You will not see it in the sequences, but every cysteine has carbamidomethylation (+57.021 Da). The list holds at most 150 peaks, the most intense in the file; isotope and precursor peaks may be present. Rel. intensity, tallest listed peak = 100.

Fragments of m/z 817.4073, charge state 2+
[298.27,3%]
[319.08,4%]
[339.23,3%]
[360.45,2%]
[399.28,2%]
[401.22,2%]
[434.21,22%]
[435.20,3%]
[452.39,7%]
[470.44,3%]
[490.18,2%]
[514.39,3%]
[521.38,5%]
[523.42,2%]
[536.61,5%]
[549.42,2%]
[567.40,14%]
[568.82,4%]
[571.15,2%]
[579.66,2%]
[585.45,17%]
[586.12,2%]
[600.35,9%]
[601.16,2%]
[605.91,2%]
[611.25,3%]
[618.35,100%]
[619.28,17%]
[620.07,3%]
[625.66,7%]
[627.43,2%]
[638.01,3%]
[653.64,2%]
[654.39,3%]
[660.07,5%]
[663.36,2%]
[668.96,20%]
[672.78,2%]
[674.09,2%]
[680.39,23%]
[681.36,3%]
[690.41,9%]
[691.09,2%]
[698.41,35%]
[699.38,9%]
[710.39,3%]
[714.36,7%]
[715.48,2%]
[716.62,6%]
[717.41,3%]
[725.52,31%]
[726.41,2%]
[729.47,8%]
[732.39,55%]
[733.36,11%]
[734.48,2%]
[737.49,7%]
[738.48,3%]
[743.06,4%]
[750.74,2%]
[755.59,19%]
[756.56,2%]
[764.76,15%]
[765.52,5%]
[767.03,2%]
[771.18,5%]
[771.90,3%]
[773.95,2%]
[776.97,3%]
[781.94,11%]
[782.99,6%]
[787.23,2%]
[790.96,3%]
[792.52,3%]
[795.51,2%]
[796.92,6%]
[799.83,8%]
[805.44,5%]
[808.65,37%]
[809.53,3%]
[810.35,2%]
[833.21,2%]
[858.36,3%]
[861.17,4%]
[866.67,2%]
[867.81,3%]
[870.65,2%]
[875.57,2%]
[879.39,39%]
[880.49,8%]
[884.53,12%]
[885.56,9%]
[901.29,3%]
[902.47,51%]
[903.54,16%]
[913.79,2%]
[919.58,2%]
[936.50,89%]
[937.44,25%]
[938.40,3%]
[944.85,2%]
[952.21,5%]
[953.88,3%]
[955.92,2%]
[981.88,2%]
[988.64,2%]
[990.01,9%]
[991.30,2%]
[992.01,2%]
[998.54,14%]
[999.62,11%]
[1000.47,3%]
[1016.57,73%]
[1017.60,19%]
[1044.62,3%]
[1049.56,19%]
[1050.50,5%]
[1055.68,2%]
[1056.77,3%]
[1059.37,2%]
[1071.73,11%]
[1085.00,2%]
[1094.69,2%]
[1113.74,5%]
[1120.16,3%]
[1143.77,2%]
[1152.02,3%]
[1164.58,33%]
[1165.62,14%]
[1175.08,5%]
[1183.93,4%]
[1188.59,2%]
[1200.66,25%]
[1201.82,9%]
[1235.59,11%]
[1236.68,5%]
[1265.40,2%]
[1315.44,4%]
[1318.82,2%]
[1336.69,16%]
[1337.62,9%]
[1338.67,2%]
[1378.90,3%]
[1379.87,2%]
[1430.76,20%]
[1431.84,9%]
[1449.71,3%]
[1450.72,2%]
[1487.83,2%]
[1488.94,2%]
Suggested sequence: AILTADLGFNPSN[Deamidated]DGK
Confidence in the match: high
Mods: deamidation on N13
Precursor error: +0.3 ppm
Explained intensity: 76%
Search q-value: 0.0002
Protein match: Ribosome-recycling factor (frr, A0AAC9QXQ1)
Position in protein: 81-96
Organism: Eubacterium limosum
Measured neutral mass: 1632.800 Da
Order not fixed by the main ion series: N13-D14, G15-K16
Fragment matches:
- 434.21: y4
- 521.38: y5
- 618.35: y6
- 732.39: y7
- 879.39: y8
- 936.50: y9
- 1049.56: y10
- 1164.58: y11
- 1235.59: y12
- 1336.69: y13
- 668.96: y13++
- 1449.71: y14
- 725.52: y14++
- 781.94: y15++
- 298.27: b3
- 470.44: b5
- 585.45: b6
- 698.41: b7
- 755.59: b8
- 902.47: b9
- 1016.57: b10
- 1113.74: b11
- 1200.66: b12
- 1430.76: b14
- 600.35: y6-H2O
- 714.36: y7-H2O
- 452.39: b5-H2O
- 567.40: b6-H2O
- 680.39: b7-H2O
- 737.49: b8-H2O
- 884.53: b9-H2O
- 998.54: b10-H2O
- 808.65: parent-H2O++
- 435.20: y4 iso1
- 601.16: y6-H2O iso1
- 619.28: y6 iso1
- 681.36: b7-H2O iso1
- 699.38: b7 iso1
- 715.48: y7-H2O iso1
- 733.36: y7 iso1
- 738.48: b8-H2O iso1
- 756.56: b8 iso1
- 880.49: y8 iso1
- 885.56: b9-H2O iso1
- 903.54: b9 iso1
- 937.44: y9 iso1
- 1017.60: b10 iso1
- 1050.50: y10 iso1
- 1165.62: y11 iso1
- 1201.82: b12 iso1
- 1236.68: y12 iso1
- 1337.62: y13 iso1
- 1431.84: b14 iso1
- 1450.72: y14 iso1

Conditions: The sample was obtained from Eubacterium limosum. Conditions of this sample: strain: ATCC 8486; genome: CP019962.1; material: cells; treatment: gamma-butyrobetaine as growth substrate; dose: 50 mM; medium: defined anaerobic low salt medium. Protease used: trypsin. The experiment used Orbitrap Fusion as its mass spectrometer. Fragment m/z values are accurate only to about 0.5.